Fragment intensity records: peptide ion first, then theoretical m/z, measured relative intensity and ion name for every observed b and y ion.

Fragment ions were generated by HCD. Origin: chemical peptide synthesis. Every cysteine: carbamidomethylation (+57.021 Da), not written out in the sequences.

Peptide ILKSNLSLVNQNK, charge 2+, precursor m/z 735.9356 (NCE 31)
147.113 11 y1+
227.175 17 b2+
261.156 24 y2+
355.270 4 b3+
389.214 10 y3+
442.302 16 b4+
503.257 41 y4+
556.345 11 b5+
602.326 23 y5+
622.852 100 y11++
669.429 13 b6+
679.394 27 y12++
715.410 17 y6+
756.461 4 b7+
802.442 55 y7+
869.545 5 b8+
915.526 18 y8+
968.614 7 b9+
1029.569 25 y9+
1116.601 80 y10+
1244.696 22 y11+

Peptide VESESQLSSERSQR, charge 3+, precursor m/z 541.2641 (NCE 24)
229.118 20 b2+
316.150 1 b3+
425.212 2 y7++
481.754 3 y8++
545.784 3 y9++
589.300 10 y10++
653.821 6 y11++
697.337 100 y12++
761.858 21 y13++

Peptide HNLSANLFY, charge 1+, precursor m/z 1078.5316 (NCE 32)
252.109 100 b2+
329.150 5 y2+
365.193 52 b3+
452.225 23 b4+
523.262 26 b5+
637.305 63 b6+
750.389 55 b7+
897.458 23 b8+

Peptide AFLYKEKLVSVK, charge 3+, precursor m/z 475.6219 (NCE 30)
147.113 18 y1+
219.113 31 b2+
246.181 4 y2+
332.197 4 b3+
333.213 11 y3+
432.282 10 y4+
465.803 26 y8++
545.366 8 y5+
547.334 60 y9++
603.876 100 y10++
673.461 5 y6+
677.411 25 y11++
752.398 1 b6+
802.503 14 y7+
930.598 10 y8+
1093.662 3 y9+

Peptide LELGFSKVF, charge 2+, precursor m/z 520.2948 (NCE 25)
166.086 15 y1+
243.134 100 b2+
265.155 6 y2+
356.218 10 b3+
388.221 2 b7++
393.250 4 y3+
399.231 16 y7++
413.239 3 b4+
437.755 2 b8++
463.753 2 y8++
480.282 13 y4+
560.308 2 b5+
627.350 12 y5+
647.340 1 b6+
684.372 53 y6+
775.435 6 b7+
797.456 94 y7+
874.503 11 b8+
926.498 10 y8+